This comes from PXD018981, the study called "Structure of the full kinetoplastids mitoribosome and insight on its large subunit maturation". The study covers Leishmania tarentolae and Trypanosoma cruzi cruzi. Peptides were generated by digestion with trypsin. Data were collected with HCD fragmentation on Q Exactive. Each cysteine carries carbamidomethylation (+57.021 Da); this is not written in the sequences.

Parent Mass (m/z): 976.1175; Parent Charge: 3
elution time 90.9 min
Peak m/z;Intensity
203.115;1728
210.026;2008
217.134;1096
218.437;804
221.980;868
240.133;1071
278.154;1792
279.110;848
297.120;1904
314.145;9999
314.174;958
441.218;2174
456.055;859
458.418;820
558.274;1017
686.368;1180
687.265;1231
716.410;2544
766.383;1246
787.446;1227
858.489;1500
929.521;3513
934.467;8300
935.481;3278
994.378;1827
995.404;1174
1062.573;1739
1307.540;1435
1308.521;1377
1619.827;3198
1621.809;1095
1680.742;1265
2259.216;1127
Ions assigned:
* 278.154 = y2
* 441.218 = y3
* 766.383 = y6
* 934.467 = y8
* 1062.573 = y9
* 1619.827 = y14
* 314.145 = b3
* 558.274 = b5
* 1307.540 = b11
* 297.120 = b3-NH3
* 686.368 = internal PQGFQK
Interpretation: NAQPFDM[Oxidation]EDKDPQGFQKPAPEVYMK
ID confidence: highly likely, 90%
PTMs: oxidation on M7; Chemical formula: C129H192N32O42S2; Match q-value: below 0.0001; Organism: Leishmania tarentolae; Order taken from the database: N1-Q3, P4-F5, D6-D11, P12-Q16, P18-A19, P20-V22, M24-K25